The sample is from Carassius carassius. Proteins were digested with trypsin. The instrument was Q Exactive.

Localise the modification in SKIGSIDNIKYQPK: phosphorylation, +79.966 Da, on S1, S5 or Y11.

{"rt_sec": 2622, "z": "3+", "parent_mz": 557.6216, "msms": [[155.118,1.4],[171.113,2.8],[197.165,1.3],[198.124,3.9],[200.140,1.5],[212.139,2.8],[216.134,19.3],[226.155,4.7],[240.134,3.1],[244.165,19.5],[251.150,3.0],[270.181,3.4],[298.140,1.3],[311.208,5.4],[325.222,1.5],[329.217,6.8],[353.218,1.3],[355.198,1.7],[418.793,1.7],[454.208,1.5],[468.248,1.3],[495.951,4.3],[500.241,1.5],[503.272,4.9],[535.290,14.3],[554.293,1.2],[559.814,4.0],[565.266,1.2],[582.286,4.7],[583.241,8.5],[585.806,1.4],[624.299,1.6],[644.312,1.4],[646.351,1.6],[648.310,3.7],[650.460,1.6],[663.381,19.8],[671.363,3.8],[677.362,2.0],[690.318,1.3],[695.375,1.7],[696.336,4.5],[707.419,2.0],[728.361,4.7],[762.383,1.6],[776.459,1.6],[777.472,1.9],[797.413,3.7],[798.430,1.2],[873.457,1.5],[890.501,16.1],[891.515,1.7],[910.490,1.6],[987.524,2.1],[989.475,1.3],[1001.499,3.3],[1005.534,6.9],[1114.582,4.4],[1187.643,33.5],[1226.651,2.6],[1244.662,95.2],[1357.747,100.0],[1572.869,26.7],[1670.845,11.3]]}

It is on S5, making the peptide SKIGS(+79.97)IDNIKYQPK. Placement on S5 fits b2 at 216.134, b3 at 329.217 and y12^2+ at 728.361; placement on S1 does not. There is a fit between y4 at 535.290, y5 at 663.381 and y7 at 890.501 and S5, and none between y4 at 535.290, y5 at 663.381 and y7 at 890.501 and Y11.

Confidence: 99%
Fragment annotation: 171.113 is int(IG), 198.124 is b2-H2O, 216.134 is b2, 226.155 is y2-H2O, 244.165 is y2, 311.208 is b3-H2O, 329.217 is b3, 355.198 is y3-NH3, 503.272 is y8^2+, 535.290 is y4, 559.814 is y9^2+, 646.351 is y5-NH3, 648.310 is b6-H2O, 663.381 is y5, 728.361 is y12^2+, 776.459 is y6, 797.413 is b8-H3PO4, 890.501 is y7, 910.490 is b9-H3PO4, 987.524 is y8-H2O, 1005.534 is y8, 1187.643 is y10-H3PO4, 1244.662 is y11-H3PO4, 1357.747 is y12-H3PO4, 1670.845 is p